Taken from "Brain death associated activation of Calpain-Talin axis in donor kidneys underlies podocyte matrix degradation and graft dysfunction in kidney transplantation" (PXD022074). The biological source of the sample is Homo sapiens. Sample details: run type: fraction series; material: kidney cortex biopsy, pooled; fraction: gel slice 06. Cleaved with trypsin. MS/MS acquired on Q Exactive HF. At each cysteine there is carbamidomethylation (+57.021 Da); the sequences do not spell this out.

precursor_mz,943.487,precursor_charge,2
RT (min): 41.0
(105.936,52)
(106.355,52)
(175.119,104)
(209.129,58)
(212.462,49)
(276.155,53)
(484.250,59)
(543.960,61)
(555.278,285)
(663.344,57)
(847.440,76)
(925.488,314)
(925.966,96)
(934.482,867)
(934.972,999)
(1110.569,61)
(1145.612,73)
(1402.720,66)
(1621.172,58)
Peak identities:
* 175.12 = y(1) +R
* 847.44 = y(8)
* 1145.61 = y(11) +NAL
* 1402.72 = y(13) +QE
* 1110.57 = b(10)
* 934.48 = p-18^2
* 934.97 = p-17^2
Best candidate: QAQRQENALAIVNSGMR (0.90)
Modifications: none
Backbone bonds with an ion: 5 of 16
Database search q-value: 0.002
Source protein: Aldehyde oxidase (AOX1, Q06278)
Location: 430-446
Taxon: Homo sapiens
Measured neutral mass: 1884.959 Da
Residues the ladder does not order: Q1-R4, Q5-E6, N7-L9, I11-M16